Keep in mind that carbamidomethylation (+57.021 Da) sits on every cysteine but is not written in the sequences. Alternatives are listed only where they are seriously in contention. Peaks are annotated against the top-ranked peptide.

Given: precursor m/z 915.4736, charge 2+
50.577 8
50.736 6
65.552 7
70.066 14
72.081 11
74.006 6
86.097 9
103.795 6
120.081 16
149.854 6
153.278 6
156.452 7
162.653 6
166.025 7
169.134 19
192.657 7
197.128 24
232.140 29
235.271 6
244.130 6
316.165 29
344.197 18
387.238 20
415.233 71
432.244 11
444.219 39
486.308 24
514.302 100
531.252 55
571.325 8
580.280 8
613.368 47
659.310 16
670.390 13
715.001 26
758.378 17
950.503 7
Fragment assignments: 232.140 y2, 444.219 y4, 531.252 y5, 659.310 y6, 758.378 y7, 197.128 b2, 344.197 b3, 415.233 b4, 514.302 b5, 613.368 b6, 670.390 b7, 169.134 a2, 387.238 a4, 486.308 a5, 244.130 internal VGS, 316.165 internal PFA, 571.325 internal PFAVVG, 70.066 P immonium, 72.081 V immonium, 86.097 L/I immonium, 120.081 F immonium
Possible identities:
* VPFAVVGSDSIVQSPDGR 99%
Modifications: none | Elemental formula: C80H128N22O27 | Mass error: +0.4 ppm | Bonds covered: 11 of 17 | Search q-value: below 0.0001

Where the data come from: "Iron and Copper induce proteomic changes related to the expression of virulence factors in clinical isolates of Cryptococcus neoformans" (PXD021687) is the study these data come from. The origin of the sample is Cryptococcus neoformans VNI. Sample conditions: strain: clinical isolate 2807 (VNI); material: cytoplasmic protein extract of yeast cells; medium: minimal medium. The protease used was trypsin. Instrument of acquisition: Q Exactive HF.